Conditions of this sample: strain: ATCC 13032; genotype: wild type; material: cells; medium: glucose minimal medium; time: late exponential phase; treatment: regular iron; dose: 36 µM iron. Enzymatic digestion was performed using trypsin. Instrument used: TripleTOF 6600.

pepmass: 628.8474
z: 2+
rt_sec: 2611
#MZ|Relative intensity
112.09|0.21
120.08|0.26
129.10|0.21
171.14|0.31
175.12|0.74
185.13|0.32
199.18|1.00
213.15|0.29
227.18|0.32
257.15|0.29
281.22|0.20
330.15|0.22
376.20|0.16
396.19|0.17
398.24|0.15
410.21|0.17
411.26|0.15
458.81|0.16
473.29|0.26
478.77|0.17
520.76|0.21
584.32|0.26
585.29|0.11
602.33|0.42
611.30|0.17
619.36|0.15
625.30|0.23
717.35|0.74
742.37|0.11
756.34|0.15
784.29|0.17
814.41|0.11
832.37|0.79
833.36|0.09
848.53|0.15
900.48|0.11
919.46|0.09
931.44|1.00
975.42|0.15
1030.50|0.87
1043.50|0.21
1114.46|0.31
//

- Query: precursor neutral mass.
  In daltons, 1255.680, from (m/z − 1.00728) × 2.

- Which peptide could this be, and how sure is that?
    ILVVDDEQAVR | near certain

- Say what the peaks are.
  175.12 → y_1
199.18 → a_2
227.18 → b_2
473.29 → y_4
584.32 → y_5-H2O
585.29 → y_5-NH3
602.33 → y_5
717.35 → y_6
832.37 → y_7
931.44 → y_8
1030.50 → y_9